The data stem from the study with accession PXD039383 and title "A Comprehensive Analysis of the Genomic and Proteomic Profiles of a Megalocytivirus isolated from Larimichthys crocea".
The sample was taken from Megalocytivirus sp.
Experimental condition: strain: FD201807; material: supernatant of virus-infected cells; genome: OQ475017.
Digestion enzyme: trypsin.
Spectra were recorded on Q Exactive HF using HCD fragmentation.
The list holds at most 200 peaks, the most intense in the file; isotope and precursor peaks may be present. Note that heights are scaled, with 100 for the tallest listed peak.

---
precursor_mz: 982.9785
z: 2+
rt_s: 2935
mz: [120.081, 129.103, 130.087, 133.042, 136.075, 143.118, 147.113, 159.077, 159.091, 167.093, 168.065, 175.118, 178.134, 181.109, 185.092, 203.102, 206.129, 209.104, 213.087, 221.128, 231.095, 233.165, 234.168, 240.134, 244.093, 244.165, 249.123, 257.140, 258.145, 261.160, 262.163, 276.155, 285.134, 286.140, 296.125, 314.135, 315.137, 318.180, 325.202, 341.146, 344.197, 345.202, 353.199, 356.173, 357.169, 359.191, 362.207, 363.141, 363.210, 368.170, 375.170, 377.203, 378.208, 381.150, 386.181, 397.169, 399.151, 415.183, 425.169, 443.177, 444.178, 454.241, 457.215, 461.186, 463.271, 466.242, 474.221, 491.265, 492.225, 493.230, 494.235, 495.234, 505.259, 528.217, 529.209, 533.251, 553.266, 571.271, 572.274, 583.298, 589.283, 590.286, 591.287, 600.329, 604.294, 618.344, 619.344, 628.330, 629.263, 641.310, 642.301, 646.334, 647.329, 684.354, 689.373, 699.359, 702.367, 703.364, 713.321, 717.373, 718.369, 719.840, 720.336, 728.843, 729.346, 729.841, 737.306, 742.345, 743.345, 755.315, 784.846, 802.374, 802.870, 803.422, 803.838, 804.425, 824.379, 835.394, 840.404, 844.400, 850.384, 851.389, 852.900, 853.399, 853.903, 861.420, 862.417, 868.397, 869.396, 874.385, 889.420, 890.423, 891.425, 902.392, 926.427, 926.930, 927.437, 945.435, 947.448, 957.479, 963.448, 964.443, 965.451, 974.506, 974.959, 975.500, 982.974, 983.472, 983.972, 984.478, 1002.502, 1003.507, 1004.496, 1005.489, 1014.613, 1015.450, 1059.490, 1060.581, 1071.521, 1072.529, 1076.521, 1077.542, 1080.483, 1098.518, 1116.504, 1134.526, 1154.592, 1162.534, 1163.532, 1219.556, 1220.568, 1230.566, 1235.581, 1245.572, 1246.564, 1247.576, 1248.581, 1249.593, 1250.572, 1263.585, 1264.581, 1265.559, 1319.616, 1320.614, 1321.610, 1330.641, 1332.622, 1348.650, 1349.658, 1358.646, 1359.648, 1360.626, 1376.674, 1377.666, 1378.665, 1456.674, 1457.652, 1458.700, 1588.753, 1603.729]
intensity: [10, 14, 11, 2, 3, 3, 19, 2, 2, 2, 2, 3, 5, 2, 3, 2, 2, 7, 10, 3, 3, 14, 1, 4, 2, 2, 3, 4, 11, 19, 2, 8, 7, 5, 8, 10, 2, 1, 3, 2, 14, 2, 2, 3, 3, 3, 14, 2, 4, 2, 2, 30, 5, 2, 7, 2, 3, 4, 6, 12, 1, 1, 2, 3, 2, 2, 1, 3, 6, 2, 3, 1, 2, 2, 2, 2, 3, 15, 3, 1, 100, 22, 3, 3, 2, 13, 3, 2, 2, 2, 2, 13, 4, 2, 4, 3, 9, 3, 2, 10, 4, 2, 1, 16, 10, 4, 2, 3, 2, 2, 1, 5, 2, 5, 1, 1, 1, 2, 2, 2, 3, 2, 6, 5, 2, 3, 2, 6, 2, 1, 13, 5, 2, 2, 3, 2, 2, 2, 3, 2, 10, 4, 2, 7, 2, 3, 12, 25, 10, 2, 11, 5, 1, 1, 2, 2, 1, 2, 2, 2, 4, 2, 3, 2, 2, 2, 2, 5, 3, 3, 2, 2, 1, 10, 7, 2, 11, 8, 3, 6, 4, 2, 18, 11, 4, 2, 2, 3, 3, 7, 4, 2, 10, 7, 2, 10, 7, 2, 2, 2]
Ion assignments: y1 at 147.113; y2 at 276.155; y3 at 377.203; y4 at 492.225; y5 at 589.283; y6 at 702.367; y7 at 803.422; y8 at 963.448; y9 at 1076.521; y10 at 1248.581; y11 at 1319.616; y12 at 1456.674; y12(2+) at 728.843; y13 at 1603.729; y13(2+) at 802.374; y14(2+) at 852.900; y15(2+) at 926.427; b2 at 261.160; b3 at 362.207; b5 at 646.334; b6 at 717.373; b7 at 889.420; b8 at 1002.502; b9 at 1162.534; b10 at 1263.585; b11 at 1376.674; b13 at 1588.753; y1-18 at 129.103; y1-17 at 130.087; y2-18 at 258.145; y3-18 at 359.191; y4-18 at 474.221; y5-18 at 571.271; y6-18 at 684.354; y8-18 at 945.435; y9-17 at 1059.490; y10-18 at 1230.566; y12-18(2+) at 719.840; b3-18 at 344.197; b4-18 at 491.265; b5-18 at 628.330; b6-18 at 699.359; b10-18 at 1245.572; b11-18 at 1358.646; a2 at 233.165; a5 at 618.344; a6 at 689.373; a7 at 861.420; a8 at 974.506; a10 at 1235.581; p(2+) at 982.974; internal HA-28 at 181.109; internal PD-28 at 185.092; internal TE-28 at 203.102; internal HA at 209.104; internal PD at 213.087; internal FT-28 at 221.128; internal TE at 231.095; internal AD(+57.02) at 244.093; internal FT at 249.123; internal FH-28 at 257.140; internal FH at 285.134; internal D(+57.02)I at 286.140; internal PDT-18 at 296.125; internal PDT at 314.135; internal FHA at 356.173; internal TFH-18 at 368.170; internal IC(+57.02)T at 375.170; internal HAD(+57.02) at 381.150; internal TFH at 386.181; internal PDTE at 443.177; internal HAD(+57.02)I at 494.235; internal FHAD(+57.02) at 528.217; internal FTFH at 533.251; imm F at 120.081; imm C(cam) at 133.042; a2 M+1 at 234.168; b2 M+1 at 262.163; internal PDT M+1 at 315.137; b3-18 M+1 at 345.202; b3 M+1 at 363.210; y3 M+1 at 378.208; internal PDTE M+1 at 444.178; y4 M+1 at 493.230; internal HAD(+57.02)I M+1 at 495.234; y5-18 M+1 at 572.274; y5 M+1 at 590.286; y5 M+2 at 591.287; a5 M+1 at 619.344; b6 M+1 at 718.369; y12-18(2+) M+1 at 720.336; y12(2+) M+1 at 729.346; y12(2+) M+2 at 729.841; y13(2+) M+1 at 802.870; y7 M+1 at 804.425; y14(2+) M+1 at 853.399; y14(2+) M+2 at 853.903; a7 M+1 at 862.417; b7 M+1 at 890.423; b7 M+2 at 891.425; y15(2+) M+1 at 926.930; y15(2+) M+2 at 927.437; y8 M+1 at 964.443; y8 M+2 at 965.451; p(2+) M+1 at 983.472; p(2+) M+2 at 983.972; p(2+) M+3 at 984.478; b8 M+1 at 1003.507; b9 M+1 at 1163.532; y10 M+1 at 1249.593; b10 M+1 at 1264.581; y11 M+1 at 1320.614; y11 M+2 at 1321.610; b11-18 M+1 at 1359.648; b11 M+1 at 1377.666; b11 M+2 at 1378.665
Best candidate: LFTFHAD(+57.02)IC(+57.02)TLPDTEK - high, 90%
Modified residues: carbamidomethylation on D7 and carbamidomethylation on C9
Calculated monoisotopic mass: 1963.9350 Da
Intensity explained: 80%
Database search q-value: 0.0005
Protein match: Albumin (ALB, P02769)
Residues: 529-544
Species: Bos taurus
Neutral mass: 1963.942 Da
Order not shown by the fragments: none